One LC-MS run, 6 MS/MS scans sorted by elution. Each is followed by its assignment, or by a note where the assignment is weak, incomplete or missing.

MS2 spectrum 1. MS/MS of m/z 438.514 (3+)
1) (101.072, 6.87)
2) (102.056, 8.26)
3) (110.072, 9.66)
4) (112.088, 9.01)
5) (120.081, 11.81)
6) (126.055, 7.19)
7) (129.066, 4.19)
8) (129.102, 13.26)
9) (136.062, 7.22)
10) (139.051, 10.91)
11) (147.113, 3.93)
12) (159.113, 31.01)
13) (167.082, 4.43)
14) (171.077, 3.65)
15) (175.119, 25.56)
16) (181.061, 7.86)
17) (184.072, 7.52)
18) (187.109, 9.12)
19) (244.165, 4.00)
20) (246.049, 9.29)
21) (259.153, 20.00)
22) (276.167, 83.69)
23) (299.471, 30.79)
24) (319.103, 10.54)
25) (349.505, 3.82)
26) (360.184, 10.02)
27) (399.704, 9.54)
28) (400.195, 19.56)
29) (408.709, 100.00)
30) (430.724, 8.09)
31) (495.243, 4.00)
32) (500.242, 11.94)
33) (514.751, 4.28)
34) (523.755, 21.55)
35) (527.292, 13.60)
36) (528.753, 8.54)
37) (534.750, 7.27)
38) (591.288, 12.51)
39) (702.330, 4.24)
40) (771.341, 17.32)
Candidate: ESS(ph)NPSDRWR
Est. probability: 0.90
Alternative assignments: ES(ph)SNPSDRWR [0.05]
Localization is not certain.
Marked peaks for the first candidate:
1) (101.072, 6.87) "none"
2) (102.056, 8.26) "a(1)+"
3) (110.072, 9.66) "none"
4) (112.088, 9.01) "imm R-NH3"
5) (120.081, 11.81) "none"
6) (126.055, 7.19) "none"
7) (129.066, 4.19) "none"
8) (129.102, 13.26) "none"
9) (136.062, 7.22) "none"
10) (139.051, 10.91) "none"
11) (147.113, 3.93) "none"
12) (159.113, 31.01) "none"
13) (167.082, 4.43) "none"
14) (171.077, 3.65) "none"
15) (175.119, 25.56) "y(1)+"
16) (181.061, 7.86) "none"
17) (184.072, 7.52) "none"
18) (187.109, 9.12) "none"
19) (244.165, 4.00) "none"
20) (246.049, 9.29) "none"
21) (259.153, 20.00) "y(3)++"
22) (276.167, 83.69) "none"
23) (299.471, 30.79) "none"
24) (319.103, 10.54) "none"
25) (349.505, 3.82) "none"
26) (360.184, 10.02) "y(5)++"
27) (399.704, 9.54) "y(6)-H2O++"
28) (400.195, 19.56) "y(6)-NH3++"
29) (408.709, 100.00) "y(6)++"
30) (430.724, 8.09) "none"
31) (495.243, 4.00) "none"
32) (500.242, 11.94) "y(8)-H3PO4++"
33) (514.751, 4.28) "none"
34) (523.755, 21.55) "none"
35) (527.292, 13.60) "none"
36) (528.753, 8.54) "none"
37) (534.750, 7.27) "none"
38) (591.288, 12.51) "none"
39) (702.330, 4.24) "y(5)-NH3+"
40) (771.341, 17.32) "none"

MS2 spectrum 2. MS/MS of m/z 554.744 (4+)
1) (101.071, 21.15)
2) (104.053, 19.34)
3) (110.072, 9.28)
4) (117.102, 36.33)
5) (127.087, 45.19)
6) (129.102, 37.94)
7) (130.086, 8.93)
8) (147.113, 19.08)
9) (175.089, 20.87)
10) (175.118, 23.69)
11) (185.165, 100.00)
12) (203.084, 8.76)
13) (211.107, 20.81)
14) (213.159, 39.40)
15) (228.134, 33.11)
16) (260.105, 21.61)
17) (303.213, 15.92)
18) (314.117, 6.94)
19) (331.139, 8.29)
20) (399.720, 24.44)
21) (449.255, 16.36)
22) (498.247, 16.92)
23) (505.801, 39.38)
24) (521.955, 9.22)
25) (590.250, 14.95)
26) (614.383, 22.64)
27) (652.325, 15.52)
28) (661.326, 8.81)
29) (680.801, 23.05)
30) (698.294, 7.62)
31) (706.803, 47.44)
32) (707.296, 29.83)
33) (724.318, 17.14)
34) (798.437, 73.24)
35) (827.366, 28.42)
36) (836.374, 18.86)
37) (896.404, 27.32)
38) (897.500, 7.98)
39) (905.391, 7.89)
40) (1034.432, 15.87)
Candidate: VQAMQISS(ph)EKEEDDNEKR
Est. probability: 0.85
Alternative assignments: VQAMQIS(ph)SEKEEDDNEKR [0.05]
Localization is not certain.
Marked peaks for the first candidate:
1) (101.071, 21.15) "imm Q"
2) (104.053, 19.34) "imm M"
3) (110.072, 9.28) "none"
4) (117.102, 36.33) "none"
5) (127.087, 45.19) "none"
6) (129.102, 37.94) "none"
7) (130.086, 8.93) "none"
8) (147.113, 19.08) "none"
9) (175.089, 20.87) "none"
10) (175.118, 23.69) "y(1)+"
11) (185.165, 100.00) "none"
12) (203.084, 8.76) "none"
13) (211.107, 20.81) "b(2)-NH3+"
14) (213.159, 39.40) "none"
15) (228.134, 33.11) "b(2)+"
16) (260.105, 21.61) "none"
17) (303.213, 15.92) "y(2)+"
18) (314.117, 6.94) "none"
19) (331.139, 8.29) "none"
20) (399.720, 24.44) "none"
21) (449.255, 16.36) "none"
22) (498.247, 16.92) "none"
23) (505.801, 39.38) "none"
24) (521.955, 9.22) "none"
25) (590.250, 14.95) "none"
26) (614.383, 22.64) "none"
27) (652.325, 15.52) "none"
28) (661.326, 8.81) "y(5)+"
29) (680.801, 23.05) "y(11)-H3PO4++"
30) (698.294, 7.62) "none"
31) (706.803, 47.44) "none"
32) (707.296, 29.83) "none"
33) (724.318, 17.14) "y(12)-H3PO4++"
34) (798.437, 73.24) "none"
35) (827.366, 28.42) "none"
36) (836.374, 18.86) "none"
37) (896.404, 27.32) "none"
38) (897.500, 7.98) "none"
39) (905.391, 7.89) "y(7)+"
40) (1034.432, 15.87) "y(8)+"

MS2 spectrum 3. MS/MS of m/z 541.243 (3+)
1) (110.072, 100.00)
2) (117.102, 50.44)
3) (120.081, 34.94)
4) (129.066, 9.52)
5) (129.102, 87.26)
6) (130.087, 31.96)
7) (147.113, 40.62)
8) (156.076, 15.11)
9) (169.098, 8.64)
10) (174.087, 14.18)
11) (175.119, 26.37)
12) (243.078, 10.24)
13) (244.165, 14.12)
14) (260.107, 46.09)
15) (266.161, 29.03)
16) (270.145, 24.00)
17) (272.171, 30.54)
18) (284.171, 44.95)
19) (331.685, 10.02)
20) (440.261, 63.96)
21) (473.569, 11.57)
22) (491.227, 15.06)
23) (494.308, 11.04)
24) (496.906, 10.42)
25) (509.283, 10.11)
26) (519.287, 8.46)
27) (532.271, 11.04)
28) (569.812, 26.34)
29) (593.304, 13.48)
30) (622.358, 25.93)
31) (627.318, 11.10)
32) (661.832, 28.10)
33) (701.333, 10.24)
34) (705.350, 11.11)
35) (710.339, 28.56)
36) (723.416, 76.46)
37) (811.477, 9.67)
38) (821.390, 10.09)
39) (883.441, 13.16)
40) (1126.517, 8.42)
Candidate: NSS(ph)DTC(cam)LRNPLHK
Est. probability: 0.90
Alternative assignments: NS(ph)SDTC(cam)LRNPLHK [0.05]
Localization is not certain.
Marked peaks for the first candidate:
1) (110.072, 100.00) "imm H"
2) (117.102, 50.44) "none"
3) (120.081, 34.94) "none"
4) (129.066, 9.52) "none"
5) (129.102, 87.26) "y(1)-H2O+"
6) (130.087, 31.96) "y(1)-NH3+"
7) (147.113, 40.62) "y(1)+"
8) (156.076, 15.11) "none"
9) (169.098, 8.64) "none"
10) (174.087, 14.18) "a(2)+"
11) (175.119, 26.37) "none"
12) (243.078, 10.24) "none"
13) (244.165, 14.12) "none"
14) (260.107, 46.09) "none"
15) (266.161, 29.03) "y(2)-H2O+"
16) (270.145, 24.00) "none"
17) (272.171, 30.54) "none"
18) (284.171, 44.95) "y(2)+"
19) (331.685, 10.02) "none"
20) (440.261, 63.96) "none"
21) (473.569, 11.57) "none"
22) (491.227, 15.06) "none"
23) (494.308, 11.04) "y(4)+"
24) (496.906, 10.42) "none"
25) (509.283, 10.11) "none"
26) (519.287, 8.46) "y(8)++"
27) (532.271, 11.04) "none"
28) (569.812, 26.34) "y(9)++"
29) (593.304, 13.48) "none"
30) (622.358, 25.93) "none"
31) (627.318, 11.10) "y(10)++"
32) (661.832, 28.10) "y(11)-H3PO4++"
33) (701.333, 10.24) "none"
34) (705.350, 11.11) "y(12)-H3PO4++"
35) (710.339, 28.56) "none"
36) (723.416, 76.46) "none"
37) (811.477, 9.67) "none"
38) (821.390, 10.09) "none"
39) (883.441, 13.16) "none"
40) (1126.517, 8.42) "none"

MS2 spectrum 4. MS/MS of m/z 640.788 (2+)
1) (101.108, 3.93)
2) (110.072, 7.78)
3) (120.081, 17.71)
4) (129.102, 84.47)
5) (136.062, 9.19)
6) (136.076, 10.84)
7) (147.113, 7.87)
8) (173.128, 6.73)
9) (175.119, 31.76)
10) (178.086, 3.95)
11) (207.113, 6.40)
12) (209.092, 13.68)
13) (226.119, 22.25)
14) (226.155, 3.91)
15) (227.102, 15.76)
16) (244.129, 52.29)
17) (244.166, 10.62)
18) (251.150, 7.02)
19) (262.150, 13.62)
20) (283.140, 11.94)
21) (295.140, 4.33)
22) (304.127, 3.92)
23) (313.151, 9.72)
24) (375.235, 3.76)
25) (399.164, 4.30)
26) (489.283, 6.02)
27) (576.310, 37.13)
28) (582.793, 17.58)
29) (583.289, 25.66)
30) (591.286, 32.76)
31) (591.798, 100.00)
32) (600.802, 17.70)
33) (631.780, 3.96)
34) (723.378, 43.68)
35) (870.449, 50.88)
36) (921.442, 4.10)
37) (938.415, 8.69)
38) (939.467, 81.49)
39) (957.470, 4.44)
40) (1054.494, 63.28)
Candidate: KDS(ph)FFSNISR
Est. probability: 0.99
Marked peaks:
1) (101.108, 3.93) "a(1)+"
2) (110.072, 7.78) "none"
3) (120.081, 17.71) "imm F"
4) (129.102, 84.47) "none"
5) (136.062, 9.19) "none"
6) (136.076, 10.84) "none"
7) (147.113, 7.87) "none"
8) (173.128, 6.73) "none"
9) (175.119, 31.76) "y(1)+"
10) (178.086, 3.95) "none"
11) (207.113, 6.40) "none"
12) (209.092, 13.68) "none"
13) (226.119, 22.25) "b(2)-H2O+"
14) (226.155, 3.91) "none"
15) (227.102, 15.76) "b(2)-NH3+"
16) (244.129, 52.29) "b(2)+"
17) (244.166, 10.62) "none"
18) (251.150, 7.02) "none"
19) (262.150, 13.62) "y(2)+"
20) (283.140, 11.94) "none"
21) (295.140, 4.33) "none"
22) (304.127, 3.92) "none"
23) (313.151, 9.72) "b(3)-H3PO4+"
24) (375.235, 3.76) "y(3)+"
25) (399.164, 4.30) "none"
26) (489.283, 6.02) "none"
27) (576.310, 37.13) "y(5)+"
28) (582.793, 17.58) "none"
29) (583.289, 25.66) "none"
30) (591.286, 32.76) "none"
31) (591.798, 100.00) "prec-H3PO4++"
32) (600.802, 17.70) "none"
33) (631.780, 3.96) "prec-H2O++"
34) (723.378, 43.68) "y(6)+"
35) (870.449, 50.88) "y(7)+"
36) (921.442, 4.10) "b(8)-H3PO4+"
37) (938.415, 8.69) "none"
38) (939.467, 81.49) "y(8)-H3PO4+"
39) (957.470, 4.44) "none"
40) (1054.494, 63.28) "y(9)-H3PO4+"

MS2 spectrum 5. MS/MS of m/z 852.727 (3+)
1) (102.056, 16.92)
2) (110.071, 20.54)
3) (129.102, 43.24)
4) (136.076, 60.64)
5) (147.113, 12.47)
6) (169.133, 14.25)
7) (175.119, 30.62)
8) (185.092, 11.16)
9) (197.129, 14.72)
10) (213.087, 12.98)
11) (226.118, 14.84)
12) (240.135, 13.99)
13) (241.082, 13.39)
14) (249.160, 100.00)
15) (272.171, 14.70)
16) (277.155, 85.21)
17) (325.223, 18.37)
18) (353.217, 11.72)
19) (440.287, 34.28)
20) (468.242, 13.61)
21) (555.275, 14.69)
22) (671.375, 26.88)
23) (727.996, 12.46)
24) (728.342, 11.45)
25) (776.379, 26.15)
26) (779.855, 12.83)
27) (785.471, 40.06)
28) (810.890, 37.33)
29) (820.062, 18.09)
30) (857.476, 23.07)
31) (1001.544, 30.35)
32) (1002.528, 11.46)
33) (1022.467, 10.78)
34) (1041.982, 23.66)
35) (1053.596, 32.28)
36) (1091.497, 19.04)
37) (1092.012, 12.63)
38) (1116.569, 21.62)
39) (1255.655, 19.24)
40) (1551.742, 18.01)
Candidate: LYVSC(cam)SKS(ph)PNSHDSEPWTLLR
Est. probability: 0.85
Marked peaks:
1) (102.056, 16.92) "imm E"
2) (110.071, 20.54) "imm H"
3) (129.102, 43.24) "none"
4) (136.076, 60.64) "imm Y"
5) (147.113, 12.47) "none"
6) (169.133, 14.25) "none"
7) (175.119, 30.62) "y(1)+"
8) (185.092, 11.16) "none"
9) (197.129, 14.72) "none"
10) (213.087, 12.98) "none"
11) (226.118, 14.84) "none"
12) (240.135, 13.99) "none"
13) (241.082, 13.39) "none"
14) (249.160, 100.00) "a(2)+"
15) (272.171, 14.70) "none"
16) (277.155, 85.21) "b(2)+"
17) (325.223, 18.37) "none"
18) (353.217, 11.72) "none"
19) (440.287, 34.28) "none"
20) (468.242, 13.61) "none"
21) (555.275, 14.69) "none"
22) (671.375, 26.88) "none"
23) (727.996, 12.46) "none"
24) (728.342, 11.45) "none"
25) (776.379, 26.15) "y(13)++"
26) (779.855, 12.83) "none"
27) (785.471, 40.06) "y(6)+"
28) (810.890, 37.33) "y(14)-H3PO4++"
29) (820.062, 18.09) "prec-H3PO4+++"
30) (857.476, 23.07) "none"
31) (1001.544, 30.35) "y(8)+"
32) (1002.528, 11.46) "none"
33) (1022.467, 10.78) "none"
34) (1041.982, 23.66) "y(18)-H3PO4++"
35) (1053.596, 32.28) "none"
36) (1091.497, 19.04) "none"
37) (1092.012, 12.63) "none"
38) (1116.569, 21.62) "y(9)+"
39) (1255.655, 19.24) "none"
40) (1551.742, 18.01) "y(13)+"

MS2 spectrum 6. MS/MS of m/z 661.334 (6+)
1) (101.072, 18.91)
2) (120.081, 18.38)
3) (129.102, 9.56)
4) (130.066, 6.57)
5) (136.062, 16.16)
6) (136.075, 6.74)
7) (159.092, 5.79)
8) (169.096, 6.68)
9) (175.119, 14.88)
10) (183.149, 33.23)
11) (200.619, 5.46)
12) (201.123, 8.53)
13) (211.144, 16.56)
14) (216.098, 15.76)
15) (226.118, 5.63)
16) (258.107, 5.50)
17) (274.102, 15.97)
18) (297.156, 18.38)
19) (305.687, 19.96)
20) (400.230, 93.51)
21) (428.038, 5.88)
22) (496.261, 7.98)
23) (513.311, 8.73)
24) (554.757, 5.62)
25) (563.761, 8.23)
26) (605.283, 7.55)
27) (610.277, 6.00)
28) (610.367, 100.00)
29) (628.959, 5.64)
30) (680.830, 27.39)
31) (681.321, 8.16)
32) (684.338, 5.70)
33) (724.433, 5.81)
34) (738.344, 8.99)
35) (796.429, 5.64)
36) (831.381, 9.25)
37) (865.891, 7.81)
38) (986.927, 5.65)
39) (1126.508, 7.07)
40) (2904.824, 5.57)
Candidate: KKS(ph)MEELTVIQC(cam)TSQELPAQTGLLSQTGDVPLPAGR
Est. probability: 0.45
Alternative assignments: KKSMEELT(ph)VIQC(cam)TSQELPAQTGLLSQTGDVPLPAGR [0.10]
Localization is not certain.
Marked peaks for the first candidate:
1) (101.072, 18.91) "imm Q"
2) (120.081, 18.38) "none"
3) (129.102, 9.56) "b(2)++"
4) (130.066, 6.57) "none"
5) (136.062, 16.16) "none"
6) (136.075, 6.74) "none"
7) (159.092, 5.79) "none"
8) (169.096, 6.68) "internal PA"
9) (175.119, 14.88) "y(1)+"
10) (183.149, 33.23) "internal LP-CO"
11) (200.619, 5.46) "y(4)++"
12) (201.123, 8.53) "internal TV"
13) (211.144, 16.56) "internal LP"
14) (216.098, 15.76) "internal SQ"
15) (226.118, 5.63) "internal PAG"
16) (258.107, 5.50) "internal QE"
17) (274.102, 15.97) "internal TGD"
18) (297.156, 18.38) "internal PAQ"
19) (305.687, 19.96) "y(6)++"
20) (400.230, 93.51) "y(4)+"
21) (428.038, 5.88) "none"
22) (496.261, 7.98) "none"
23) (513.311, 8.73) "y(5)+"
24) (554.757, 5.62) "b(9)-H2O++"
25) (563.761, 8.23) "b(9)++"
26) (605.283, 7.55) "none"
27) (610.277, 6.00) "none"
28) (610.367, 100.00) "y(6)+"
29) (628.959, 5.64) "none"
30) (680.830, 27.39) "none"
31) (681.321, 8.16) "none"
32) (684.338, 5.70) "b(11)++"
33) (724.433, 5.81) "none"
34) (738.344, 8.99) "none"
35) (796.429, 5.64) "none"
36) (831.381, 9.25) "none"
37) (865.891, 7.81) "none"
38) (986.927, 5.65) "none"
39) (1126.508, 7.07) "b(9)+"
40) (2904.824, 5.57) "none"

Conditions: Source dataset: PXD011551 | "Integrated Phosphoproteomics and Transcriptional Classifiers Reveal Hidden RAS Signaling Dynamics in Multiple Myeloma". Source species: Homo sapiens. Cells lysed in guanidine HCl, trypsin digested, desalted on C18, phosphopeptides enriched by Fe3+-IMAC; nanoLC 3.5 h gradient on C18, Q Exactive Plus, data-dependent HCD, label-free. Sample details: health: multiple myeloma; strain: AMO-1; extract: phosphopeptide enrichment (Fe3+-IMAC). The protein sample was treated with trypsin for digestion. The instrument in this experiment was Q Exactive Plus; ions were fragmented by HCD.